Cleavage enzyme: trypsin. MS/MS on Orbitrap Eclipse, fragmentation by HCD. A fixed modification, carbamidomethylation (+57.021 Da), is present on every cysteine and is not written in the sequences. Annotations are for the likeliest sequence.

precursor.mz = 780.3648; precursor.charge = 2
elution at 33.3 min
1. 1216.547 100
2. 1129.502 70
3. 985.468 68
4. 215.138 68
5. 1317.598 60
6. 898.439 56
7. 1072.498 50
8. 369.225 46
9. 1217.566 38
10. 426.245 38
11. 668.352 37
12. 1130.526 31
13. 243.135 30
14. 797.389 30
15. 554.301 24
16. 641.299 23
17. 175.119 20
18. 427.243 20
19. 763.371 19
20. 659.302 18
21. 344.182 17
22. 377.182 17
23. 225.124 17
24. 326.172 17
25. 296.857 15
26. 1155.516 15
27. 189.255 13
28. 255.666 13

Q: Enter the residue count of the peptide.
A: Peptide length = 15 residues.

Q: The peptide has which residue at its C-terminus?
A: R, that is, arginine.

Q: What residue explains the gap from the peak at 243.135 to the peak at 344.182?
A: The step is 101.047; threonine (T) has residue mass 101.048 and matches it.

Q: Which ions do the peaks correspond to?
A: 175.119: y1, 369.225: y3, 426.245: y4, 554.301: y5, 668.352: y6, 797.389: y7, 898.439: y8, 985.468: y9, 1072.498: y10, 1129.502: y11, 1216.547: y12, 1317.598: y13, 659.302: y13 2+, 243.135: b2, 344.182: b3, 225.124: b2-H2O, 326.172: b3-H2O, 215.138: a2

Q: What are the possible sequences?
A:
#1 ELTSGSSTENQGPPR | very high, 99%

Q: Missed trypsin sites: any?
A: Missed sites: 0.

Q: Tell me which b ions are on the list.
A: b2 and b3.